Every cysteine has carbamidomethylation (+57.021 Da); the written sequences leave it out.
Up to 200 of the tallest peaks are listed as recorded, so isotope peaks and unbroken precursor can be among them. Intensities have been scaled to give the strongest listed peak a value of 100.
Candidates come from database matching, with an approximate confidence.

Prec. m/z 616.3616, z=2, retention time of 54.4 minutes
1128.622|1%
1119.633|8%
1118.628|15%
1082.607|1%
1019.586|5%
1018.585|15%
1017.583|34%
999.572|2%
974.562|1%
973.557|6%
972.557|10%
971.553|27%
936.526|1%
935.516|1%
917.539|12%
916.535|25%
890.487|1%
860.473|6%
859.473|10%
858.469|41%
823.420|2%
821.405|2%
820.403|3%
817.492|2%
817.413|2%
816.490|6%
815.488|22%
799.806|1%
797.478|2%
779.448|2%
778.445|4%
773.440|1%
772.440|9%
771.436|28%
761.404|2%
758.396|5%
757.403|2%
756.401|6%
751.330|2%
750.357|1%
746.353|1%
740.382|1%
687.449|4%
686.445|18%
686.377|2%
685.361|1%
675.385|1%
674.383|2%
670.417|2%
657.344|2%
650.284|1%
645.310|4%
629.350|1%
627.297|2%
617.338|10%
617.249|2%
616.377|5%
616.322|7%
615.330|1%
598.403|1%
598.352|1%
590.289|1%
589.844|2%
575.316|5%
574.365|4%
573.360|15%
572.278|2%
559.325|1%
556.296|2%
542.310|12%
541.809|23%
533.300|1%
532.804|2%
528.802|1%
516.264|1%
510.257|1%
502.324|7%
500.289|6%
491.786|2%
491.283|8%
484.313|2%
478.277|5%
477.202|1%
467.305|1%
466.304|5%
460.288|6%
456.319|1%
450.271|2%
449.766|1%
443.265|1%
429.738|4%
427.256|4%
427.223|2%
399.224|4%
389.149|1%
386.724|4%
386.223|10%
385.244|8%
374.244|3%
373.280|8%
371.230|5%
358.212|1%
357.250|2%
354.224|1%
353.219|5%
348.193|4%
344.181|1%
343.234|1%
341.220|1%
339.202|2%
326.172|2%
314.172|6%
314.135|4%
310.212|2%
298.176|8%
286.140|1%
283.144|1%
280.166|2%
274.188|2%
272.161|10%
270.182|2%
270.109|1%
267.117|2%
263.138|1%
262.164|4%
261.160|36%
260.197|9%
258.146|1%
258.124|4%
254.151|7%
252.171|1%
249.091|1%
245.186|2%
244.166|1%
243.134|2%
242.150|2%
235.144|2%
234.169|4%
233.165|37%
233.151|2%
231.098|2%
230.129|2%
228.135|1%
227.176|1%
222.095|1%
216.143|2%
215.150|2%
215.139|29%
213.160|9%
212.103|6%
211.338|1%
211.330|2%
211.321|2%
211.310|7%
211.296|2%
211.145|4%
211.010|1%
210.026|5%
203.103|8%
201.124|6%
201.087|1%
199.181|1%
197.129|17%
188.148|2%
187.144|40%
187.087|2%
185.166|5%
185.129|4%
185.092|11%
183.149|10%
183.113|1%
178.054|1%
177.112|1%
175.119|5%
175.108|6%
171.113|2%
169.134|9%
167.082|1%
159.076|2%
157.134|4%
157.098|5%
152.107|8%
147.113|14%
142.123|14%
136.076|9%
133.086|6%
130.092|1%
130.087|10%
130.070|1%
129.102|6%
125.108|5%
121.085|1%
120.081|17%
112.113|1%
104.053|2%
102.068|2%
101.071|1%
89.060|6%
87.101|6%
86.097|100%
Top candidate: LTTTELAELLK
Certainty: almost certain, 99%
PTMs: none
Elemental formula: C55H98N12O19
Calculated mass: 1230.7071 Da
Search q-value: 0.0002
Ions assigned: 86.097: immonium L/I, 187.144: a2, 1017.583: y9, 215.139: b2, 916.535: y8, 815.488: y7, 686.445: y6, 197.129: b2-H2O, 573.360: y5, 1018.585: y9 isotope, 1118.628: y10, 147.113: y1, 917.539: y8 isotope, 185.092: TT-H2O internal, 130.087: y1-NH3, 260.197: y2, 373.280: y3, 203.103: TT internal, 298.176: b3-H2O, 1119.633: y10 isotope, 502.324: y4, 175.108: TT-CO internal, 129.102: y1-H2O, 87.101: immonium L/I isotope, 500.289: y9-H2O++, 314.172: ELA internal, 816.490: y7 isotope, 1019.586: y9 2nd isotope, 427.256: LAEL internal, 687.449: y6 isotope, 399.224: b4-H2O, 157.134: LA-CO internal, 185.129: LA internal, 574.365: y5 isotope, 231.098: TE internal, 797.478: y7-H2O, 243.134: EL internal, 216.143: b2 isotope, 484.313: y4-H2O, 326.172: TEL-H2O internal, 999.572: y9-H2O, 817.492: y7 2nd isotope, 188.148: a2 isotope, 227.176: LL internal, 344.181: TEL internal, 199.181: LL-CO internal, 449.766: y8-H2O++, 201.087: AE internal

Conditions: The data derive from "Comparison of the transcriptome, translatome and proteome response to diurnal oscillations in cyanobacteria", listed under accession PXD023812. The sample under study is from Synechocystis sp. PCC 6803 substr. GT-I. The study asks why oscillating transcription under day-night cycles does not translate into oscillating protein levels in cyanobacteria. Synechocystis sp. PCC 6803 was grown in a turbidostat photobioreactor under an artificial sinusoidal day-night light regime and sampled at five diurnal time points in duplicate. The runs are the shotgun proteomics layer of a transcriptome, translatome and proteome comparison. The sample: strain: PCC 6803 substrain GT-I; material: cells; medium: BG-11; setting: turbidostat photobioreactor, artificial day-night light regime, 7% CO2. The digest was prepared with trypsin. These are HCD spectra acquired on Q Exactive HF.